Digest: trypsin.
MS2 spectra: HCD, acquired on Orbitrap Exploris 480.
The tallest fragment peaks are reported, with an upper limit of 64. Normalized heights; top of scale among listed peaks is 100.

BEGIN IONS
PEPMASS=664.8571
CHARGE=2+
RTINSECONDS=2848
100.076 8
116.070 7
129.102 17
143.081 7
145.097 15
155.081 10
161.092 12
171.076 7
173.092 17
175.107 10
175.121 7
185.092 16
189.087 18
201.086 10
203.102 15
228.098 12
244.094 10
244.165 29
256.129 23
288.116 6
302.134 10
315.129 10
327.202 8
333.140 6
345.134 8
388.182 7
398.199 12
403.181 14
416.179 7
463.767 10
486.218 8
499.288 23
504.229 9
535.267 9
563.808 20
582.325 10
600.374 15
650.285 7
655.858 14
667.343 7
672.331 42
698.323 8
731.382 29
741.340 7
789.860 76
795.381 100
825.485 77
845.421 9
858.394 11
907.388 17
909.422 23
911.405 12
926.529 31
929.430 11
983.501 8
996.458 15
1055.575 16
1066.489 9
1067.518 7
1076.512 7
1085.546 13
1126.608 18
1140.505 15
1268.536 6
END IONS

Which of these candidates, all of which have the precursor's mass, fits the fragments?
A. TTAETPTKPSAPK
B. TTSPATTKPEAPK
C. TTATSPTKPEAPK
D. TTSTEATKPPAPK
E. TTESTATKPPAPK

A
The b and y ion matches total 12 for A, 5 for B, 6 for C, 5 for D and 6 for E.

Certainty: confident
Explained peaks: y1-H2O 129.102; a2 175.107; b2-H2O 185.092; b2 203.102; y2 244.165; b3-H2O 256.129; int TAE 302.134; int PTK 327.202; b4 403.181; y9(2+) 463.767; b5-H2O 486.218; y5 499.288; b5 504.229; y11(2+) 563.808; int PTKPSA 582.325; y8 825.485; y9 926.529; y10 1055.575; b11 1085.546; y11 1126.608